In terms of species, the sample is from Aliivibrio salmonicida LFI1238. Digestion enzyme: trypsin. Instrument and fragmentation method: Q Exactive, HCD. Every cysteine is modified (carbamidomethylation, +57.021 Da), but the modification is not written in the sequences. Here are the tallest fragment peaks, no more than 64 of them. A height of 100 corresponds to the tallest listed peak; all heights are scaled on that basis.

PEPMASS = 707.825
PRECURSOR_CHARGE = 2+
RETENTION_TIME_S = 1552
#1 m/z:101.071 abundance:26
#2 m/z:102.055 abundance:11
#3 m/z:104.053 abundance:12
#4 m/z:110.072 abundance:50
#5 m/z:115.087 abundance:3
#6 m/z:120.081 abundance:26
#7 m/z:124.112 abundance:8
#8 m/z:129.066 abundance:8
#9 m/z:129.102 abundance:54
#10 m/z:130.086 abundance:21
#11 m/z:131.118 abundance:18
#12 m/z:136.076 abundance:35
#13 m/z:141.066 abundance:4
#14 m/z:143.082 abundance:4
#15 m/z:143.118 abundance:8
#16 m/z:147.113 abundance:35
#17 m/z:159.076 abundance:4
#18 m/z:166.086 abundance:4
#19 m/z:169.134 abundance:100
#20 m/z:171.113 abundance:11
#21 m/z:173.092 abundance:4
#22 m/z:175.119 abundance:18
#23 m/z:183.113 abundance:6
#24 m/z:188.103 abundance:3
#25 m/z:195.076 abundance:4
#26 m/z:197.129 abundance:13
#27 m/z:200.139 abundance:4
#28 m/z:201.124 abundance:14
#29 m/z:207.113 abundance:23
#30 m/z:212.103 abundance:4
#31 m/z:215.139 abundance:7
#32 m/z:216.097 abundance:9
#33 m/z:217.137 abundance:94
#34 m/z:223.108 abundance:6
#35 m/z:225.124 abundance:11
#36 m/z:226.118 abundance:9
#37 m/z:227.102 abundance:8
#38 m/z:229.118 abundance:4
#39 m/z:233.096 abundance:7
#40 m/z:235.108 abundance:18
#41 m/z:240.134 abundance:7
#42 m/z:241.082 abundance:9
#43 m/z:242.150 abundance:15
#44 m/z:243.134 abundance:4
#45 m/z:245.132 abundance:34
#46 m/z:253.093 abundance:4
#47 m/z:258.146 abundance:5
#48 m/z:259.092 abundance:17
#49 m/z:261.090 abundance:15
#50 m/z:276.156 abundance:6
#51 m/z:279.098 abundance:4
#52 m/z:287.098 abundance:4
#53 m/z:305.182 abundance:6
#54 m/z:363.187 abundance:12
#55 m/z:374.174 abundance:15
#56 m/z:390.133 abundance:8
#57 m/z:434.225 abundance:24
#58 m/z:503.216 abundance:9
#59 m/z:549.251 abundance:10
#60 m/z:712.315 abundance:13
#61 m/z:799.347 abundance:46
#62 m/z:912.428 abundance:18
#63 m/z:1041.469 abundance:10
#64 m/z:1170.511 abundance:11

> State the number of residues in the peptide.
The peptide has 12 residues.

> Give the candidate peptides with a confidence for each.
{"LMEEISYDASEK": "99%"}

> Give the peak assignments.
102.06 [imm E], 104.05 [imm M], 129.10 [y1-H2O], 130.09 [y1-NH3], 136.08 [imm Y], 141.07 [internal AS-H2O], 147.11 [y1], 159.08 [internal AS], 183.11 [internal IS-H2O], 201.12 [internal IS], 215.14 [internal EI-CO], 217.14 [a2], 225.12 [internal EI-H2O], 233.10 [internal ME-CO], 241.08 [internal EE-H2O], 243.13 [internal EI], 245.13 [b2], 258.15 [y2-H2O], 259.09 [internal EE], 261.09 [internal ME], 276.16 [y2], 279.10 [internal YD], 363.19 [y3], 374.17 [b3], 390.13 [internal MEE], 434.23 [y4], 503.22 [b4], 549.25 [y5], 712.32 [y6], 799.35 [y7], 912.43 [y8], 1041.47 [y9], 1170.51 [y10]

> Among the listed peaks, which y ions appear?
y1, y2, y3, y4, y5, y6, y7, y8, y9 and y10.

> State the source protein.
ATP-dependent protease ATPase subunit HslU (hslU, B6EML9), residues 403 to 414.

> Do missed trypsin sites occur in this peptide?
Missed sites: 0.